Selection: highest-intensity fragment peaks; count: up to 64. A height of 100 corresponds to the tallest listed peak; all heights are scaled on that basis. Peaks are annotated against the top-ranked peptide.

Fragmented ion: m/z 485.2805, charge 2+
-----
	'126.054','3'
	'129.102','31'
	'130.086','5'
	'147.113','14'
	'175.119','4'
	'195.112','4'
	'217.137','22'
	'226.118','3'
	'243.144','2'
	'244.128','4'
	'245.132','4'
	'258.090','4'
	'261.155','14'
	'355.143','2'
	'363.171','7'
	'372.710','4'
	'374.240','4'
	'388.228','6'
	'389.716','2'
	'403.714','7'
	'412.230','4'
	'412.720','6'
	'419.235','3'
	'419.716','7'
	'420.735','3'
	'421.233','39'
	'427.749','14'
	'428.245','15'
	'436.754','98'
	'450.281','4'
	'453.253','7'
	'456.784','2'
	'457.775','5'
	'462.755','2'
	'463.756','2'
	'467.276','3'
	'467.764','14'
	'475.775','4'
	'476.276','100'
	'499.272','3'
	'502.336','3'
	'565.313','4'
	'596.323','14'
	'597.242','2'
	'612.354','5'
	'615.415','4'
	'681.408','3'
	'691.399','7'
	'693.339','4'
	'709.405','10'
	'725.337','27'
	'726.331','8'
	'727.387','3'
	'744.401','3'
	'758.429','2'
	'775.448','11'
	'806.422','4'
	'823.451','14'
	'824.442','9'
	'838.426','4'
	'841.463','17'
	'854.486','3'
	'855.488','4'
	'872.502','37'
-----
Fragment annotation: 147.113 is y1 +K, 261.155 is y2 +N, 374.240 is y3 +I, 502.336 is y4 +K, 615.415 is y5 +L, 775.448 is y6 +C[Carbamidomethyl], 388.228 is y6++, 872.502 is y7 +P, 436.754 is y7++, 195.112 is b2 +PP, 355.143 is b3 +C[Carbamidomethyl], 596.323 is b5 +LK, 709.405 is b6 +I, 823.451 is b7 +N, 412.230 is b7++, 129.102 is y1-H2O, 130.086 is y1-NH3, 243.144 is y2-H2O, 244.128 is y2-NH3, 758.429 is y6-NH3, 428.245 is y7-NH3++, 691.399 is b6-H2O, 806.422 is b7-NH3, 403.714 is b7-NH3++, 681.408 is a6, 476.276 is precursor-H2O++, 258.090 is PC[Carbamidomethyl] internal, 499.272 is PC[Carbamidomethyl]LK internal, 612.354 is PC[Carbamidomethyl]LKI internal
Suggested sequence: PPC[Carbamidomethyl]LKINK 99%
Molecular formula: C43H76N12O11S; Calculated mass: 968.5477 Da; Cleavages seen: 7 of 7; Order not fixed by the main ion series: none

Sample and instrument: Experimental condition: run type: standard. The fragmentation method was HCD. No biological sample was used; the peptides were synthesised.